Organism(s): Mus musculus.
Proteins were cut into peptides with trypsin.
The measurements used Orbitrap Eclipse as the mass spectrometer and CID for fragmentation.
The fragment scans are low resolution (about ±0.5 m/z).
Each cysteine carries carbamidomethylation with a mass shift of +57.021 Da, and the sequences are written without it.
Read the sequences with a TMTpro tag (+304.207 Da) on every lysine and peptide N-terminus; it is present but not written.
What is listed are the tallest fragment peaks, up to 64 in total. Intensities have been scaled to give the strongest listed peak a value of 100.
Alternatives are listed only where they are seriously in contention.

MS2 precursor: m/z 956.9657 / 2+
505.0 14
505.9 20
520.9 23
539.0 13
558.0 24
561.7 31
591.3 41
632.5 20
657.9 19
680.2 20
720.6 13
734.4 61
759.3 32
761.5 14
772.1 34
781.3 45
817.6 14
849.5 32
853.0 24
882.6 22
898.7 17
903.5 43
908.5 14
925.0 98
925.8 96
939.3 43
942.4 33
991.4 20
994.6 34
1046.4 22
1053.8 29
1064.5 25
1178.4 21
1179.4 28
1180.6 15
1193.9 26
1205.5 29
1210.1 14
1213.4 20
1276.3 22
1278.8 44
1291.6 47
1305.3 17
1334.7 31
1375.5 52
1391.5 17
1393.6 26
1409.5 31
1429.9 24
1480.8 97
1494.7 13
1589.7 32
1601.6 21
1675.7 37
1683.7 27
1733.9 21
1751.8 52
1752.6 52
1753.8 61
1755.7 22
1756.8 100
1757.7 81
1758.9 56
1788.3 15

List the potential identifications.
{"QASEENTDVETVMR": "very strong, 99%"}

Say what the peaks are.
591.3 = b3; 720.6 = b4; 734.4 = y6; 849.5 = y7 or b5; 1064.5 = y9 or b7; 1179.4 = b8; 1278.8 = b9; 1409.5 = y12; 1480.8 = y13